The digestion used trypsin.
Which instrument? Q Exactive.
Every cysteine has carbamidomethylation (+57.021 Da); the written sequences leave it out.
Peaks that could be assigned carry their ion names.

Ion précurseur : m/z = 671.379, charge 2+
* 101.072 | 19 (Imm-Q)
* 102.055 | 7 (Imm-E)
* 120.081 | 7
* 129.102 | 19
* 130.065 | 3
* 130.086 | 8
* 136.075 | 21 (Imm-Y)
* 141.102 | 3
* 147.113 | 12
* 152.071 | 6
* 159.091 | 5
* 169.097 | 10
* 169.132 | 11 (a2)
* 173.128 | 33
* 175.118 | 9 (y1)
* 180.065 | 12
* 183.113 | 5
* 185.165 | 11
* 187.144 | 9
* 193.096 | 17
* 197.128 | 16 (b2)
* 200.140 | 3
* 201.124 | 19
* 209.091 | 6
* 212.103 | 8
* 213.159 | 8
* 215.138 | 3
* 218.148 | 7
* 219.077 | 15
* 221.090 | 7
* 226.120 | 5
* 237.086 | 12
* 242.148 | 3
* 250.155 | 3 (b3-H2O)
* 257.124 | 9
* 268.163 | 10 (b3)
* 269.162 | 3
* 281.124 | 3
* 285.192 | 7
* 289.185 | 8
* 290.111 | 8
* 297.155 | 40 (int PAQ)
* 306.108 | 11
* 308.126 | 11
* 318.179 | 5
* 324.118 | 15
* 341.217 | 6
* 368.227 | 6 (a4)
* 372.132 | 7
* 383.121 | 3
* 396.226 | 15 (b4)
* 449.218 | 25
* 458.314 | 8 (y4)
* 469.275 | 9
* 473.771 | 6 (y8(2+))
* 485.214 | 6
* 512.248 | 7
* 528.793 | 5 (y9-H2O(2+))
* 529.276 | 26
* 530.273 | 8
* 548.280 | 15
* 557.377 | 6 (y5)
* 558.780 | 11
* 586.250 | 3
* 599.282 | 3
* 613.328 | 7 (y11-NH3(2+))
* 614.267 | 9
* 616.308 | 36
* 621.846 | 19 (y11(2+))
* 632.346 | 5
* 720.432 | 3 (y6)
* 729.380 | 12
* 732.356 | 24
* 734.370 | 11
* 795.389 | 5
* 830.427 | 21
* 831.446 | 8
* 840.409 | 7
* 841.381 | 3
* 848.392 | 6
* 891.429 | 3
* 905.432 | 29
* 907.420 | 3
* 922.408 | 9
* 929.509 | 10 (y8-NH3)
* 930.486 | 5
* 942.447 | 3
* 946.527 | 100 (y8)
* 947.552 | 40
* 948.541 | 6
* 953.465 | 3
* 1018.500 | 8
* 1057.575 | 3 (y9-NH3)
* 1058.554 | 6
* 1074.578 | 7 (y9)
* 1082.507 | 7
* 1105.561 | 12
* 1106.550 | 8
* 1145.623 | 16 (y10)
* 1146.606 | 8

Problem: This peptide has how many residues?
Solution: Residues: 12.

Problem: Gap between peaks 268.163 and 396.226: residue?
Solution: The residue mass of glutamine (Q) is 128.059, which matches the gap of 128.063.

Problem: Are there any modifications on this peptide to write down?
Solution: No modifications to list.

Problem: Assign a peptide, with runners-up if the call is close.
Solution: VPAQPEYVGIIR (99%)

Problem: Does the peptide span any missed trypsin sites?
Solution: Zero.

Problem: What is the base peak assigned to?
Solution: You are looking at y8 at m/z 946.527, which corresponds to the last 8 residues (PEYVGIIR), charge 1+.

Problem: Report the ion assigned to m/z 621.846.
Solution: At m/z 621.846 the ion is y11(2+), which denotes the last 11 residues (PAQPEYVGIIR), charge 2+.